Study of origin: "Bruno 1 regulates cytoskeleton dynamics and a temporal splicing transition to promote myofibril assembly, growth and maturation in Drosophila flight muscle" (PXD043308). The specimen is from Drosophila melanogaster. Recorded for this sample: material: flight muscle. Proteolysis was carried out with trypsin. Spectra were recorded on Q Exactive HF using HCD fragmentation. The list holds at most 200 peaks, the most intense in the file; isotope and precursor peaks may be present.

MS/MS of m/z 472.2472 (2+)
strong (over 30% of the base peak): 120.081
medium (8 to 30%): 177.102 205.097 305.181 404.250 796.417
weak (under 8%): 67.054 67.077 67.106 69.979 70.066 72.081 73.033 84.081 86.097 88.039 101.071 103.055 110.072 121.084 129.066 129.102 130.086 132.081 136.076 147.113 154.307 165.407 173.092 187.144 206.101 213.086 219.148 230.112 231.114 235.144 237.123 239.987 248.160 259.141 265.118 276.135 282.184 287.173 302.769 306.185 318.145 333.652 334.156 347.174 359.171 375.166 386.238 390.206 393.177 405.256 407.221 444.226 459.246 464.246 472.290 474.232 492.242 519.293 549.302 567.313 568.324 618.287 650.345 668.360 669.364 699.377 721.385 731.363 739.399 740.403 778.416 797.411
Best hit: FGATYVGTK
Match confidence: 99%
Lower-ranked matches: none
Chemical formula: C44H66N10O13 | Mass error: -1.3 ppm | Precursor neutral mass: 942.480 Da | Residues whose order the peaks leave open: none
Assignments: 120.081: Imm-F | 205.097: b2 | 305.181: y3 | 796.417: y8 | 177.102: a2 | 404.250: y4 | 668.360: y6 | 739.399: y7 | 567.313: y5 | 230.112: int(GAT) | 121.084: Imm-F iso1 | 147.113: y1 | 136.076: Imm-Y | 248.160: y2 | 129.102: y1-H2O | 276.135: b3 | 130.086: y1-NH3 | 84.081: Imm-K-NH3 | 72.081: Imm-V | 393.177: int(GATY) | 265.118: int(TY) | 740.403: y7 iso1 | 206.101: b2 iso1 | 778.416: y8-H2O | 237.123: int(TY-CO) | 669.364: y6 iso1 | 721.385: y7-H2O | 173.092: int(AT) | 306.185: y3 iso1 | 405.256: y4 iso1 | 231.114: int(GAT) iso1 | 650.345: y6-H2O | 101.071: int(GA-CO) | 549.302: y5-H2O | 359.171: b4-H2O | 386.238: y4-H2O | 287.173: y3-H2O | 129.066: int(GA)